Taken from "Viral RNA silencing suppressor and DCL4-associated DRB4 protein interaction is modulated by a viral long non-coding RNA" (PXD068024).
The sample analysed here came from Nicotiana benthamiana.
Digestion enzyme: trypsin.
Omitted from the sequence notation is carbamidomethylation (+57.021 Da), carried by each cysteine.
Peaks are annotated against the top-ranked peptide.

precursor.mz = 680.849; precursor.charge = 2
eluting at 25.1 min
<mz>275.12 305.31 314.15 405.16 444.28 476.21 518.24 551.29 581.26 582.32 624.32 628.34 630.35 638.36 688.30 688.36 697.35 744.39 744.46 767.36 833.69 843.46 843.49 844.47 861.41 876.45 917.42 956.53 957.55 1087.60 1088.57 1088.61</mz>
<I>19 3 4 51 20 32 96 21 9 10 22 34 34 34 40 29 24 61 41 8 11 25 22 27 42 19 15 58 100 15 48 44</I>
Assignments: 444.28 = y4; 744.39 = y7 +AND; 843.46 = y8 +V; 956.53 = y9 +L; 1087.60 = y10 +M; 624.32 = y11²⁺ +C; 405.16 = b3 +LCM; 518.24 = b4 +L; 688.36 = b6 +VA; 917.42 = b8 +ND
Putative peptide: LCMLVANDPTVK
Confidence: almost certain, 99%
Modified residues: only the fixed ones
Bond coverage: 7 of 11
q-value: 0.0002
Observed mass: 1359.683 Da